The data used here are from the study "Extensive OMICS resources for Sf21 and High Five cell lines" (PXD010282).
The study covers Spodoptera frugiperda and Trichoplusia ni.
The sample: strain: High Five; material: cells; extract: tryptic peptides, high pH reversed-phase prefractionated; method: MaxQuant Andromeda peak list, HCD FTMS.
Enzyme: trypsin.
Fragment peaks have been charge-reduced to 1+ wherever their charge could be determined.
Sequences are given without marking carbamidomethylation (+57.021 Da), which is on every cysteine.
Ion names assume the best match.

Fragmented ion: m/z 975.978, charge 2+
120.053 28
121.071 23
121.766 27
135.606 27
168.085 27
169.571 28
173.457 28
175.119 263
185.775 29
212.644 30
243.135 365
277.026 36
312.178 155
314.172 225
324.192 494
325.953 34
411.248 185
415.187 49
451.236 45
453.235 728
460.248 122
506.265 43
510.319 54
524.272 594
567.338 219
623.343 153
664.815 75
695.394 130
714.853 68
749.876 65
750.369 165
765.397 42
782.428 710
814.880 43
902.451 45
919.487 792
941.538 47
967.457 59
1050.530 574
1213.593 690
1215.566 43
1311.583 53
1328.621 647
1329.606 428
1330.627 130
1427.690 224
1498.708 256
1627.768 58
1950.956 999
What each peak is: 175.119 = y1 +R; 312.178 = y2 +H; 411.248 = y3 +V; 510.319 = y4 +V; 567.338 = y5 +G; 695.394 = y6 +Q; 782.428 = y7 +S; 919.487 = y8 +H; 460.248 = y8²⁺; 1050.530 = y9 +M; 1213.593 = y10 +Y; 1328.621 = y11 +D; 664.815 = y11²⁺; 1427.690 = y12 +V; 1627.768 = y14 +EA; 324.192 = b3 +[-17.0265]-QVL; 453.235 = b4 +E; 524.272 = b5 +A; 623.343 = b6 +V; 765.397 = y7-NH3; 1311.583 = y11-NH3; 506.265 = b5-H2O; 1950.956 = prec; 243.135 = int. LE; 314.172 = int. LEA
Top hit: [-17.0265]-QVLEAVDYMHSQGVVHR (confidence 0.99)
Molecular formula: C85H131N25O26S
Theoretical neutral mass: 1949.9418 Da
Intensity explained: 83%
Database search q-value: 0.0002
Neutral mass: 1949.941 Da
Stretches of unproven order: Q1-L3